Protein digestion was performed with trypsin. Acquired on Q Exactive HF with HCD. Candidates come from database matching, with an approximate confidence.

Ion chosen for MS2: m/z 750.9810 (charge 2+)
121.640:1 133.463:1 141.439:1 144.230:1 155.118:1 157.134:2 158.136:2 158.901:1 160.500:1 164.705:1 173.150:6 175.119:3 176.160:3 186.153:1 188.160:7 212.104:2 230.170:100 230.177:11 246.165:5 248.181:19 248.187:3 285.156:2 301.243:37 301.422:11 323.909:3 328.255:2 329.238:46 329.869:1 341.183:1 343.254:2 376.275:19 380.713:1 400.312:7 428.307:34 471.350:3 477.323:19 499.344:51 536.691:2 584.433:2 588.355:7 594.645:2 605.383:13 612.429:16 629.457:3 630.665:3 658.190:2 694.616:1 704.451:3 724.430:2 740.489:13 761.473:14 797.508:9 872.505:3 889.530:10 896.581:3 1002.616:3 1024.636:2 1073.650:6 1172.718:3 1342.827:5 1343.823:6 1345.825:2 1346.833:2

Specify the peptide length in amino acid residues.
A total of 10 residues.

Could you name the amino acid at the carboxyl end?
Lysine, written K.

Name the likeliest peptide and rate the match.
[+229.1629]-VVAIQGVQTK[+229.1629]
Reliability: 0.99

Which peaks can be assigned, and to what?
mz,ion
230.170,tag ion
285.156,internal QGV
301.243,a1+
329.238,b1+
376.275,y1+
400.312,a2+
428.307,b2+
471.350,a3+
477.323,y2+
499.344,b3+
584.433,a4+
588.355,y3-NH3+
605.383,y3+
612.429,b4+
704.451,y4+
740.489,b5+
761.473,y5+
797.508,b6+
872.505,y6-NH3+
889.530,y6+
896.581,b7+
1002.616,y7+
1024.636,b8+
1073.650,y8+
1172.718,y9+

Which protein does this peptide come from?
Fibroblast growth factor 13 (Fgf13, P70377), residues 111 to 120.

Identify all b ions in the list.
b1, b2, b3, b4, b5, b6, b7 and b8.

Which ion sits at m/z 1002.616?
The signal at m/z 1002.616 corresponds to y7+, namely the last 7 residues (IQGVQTK), charge 1+.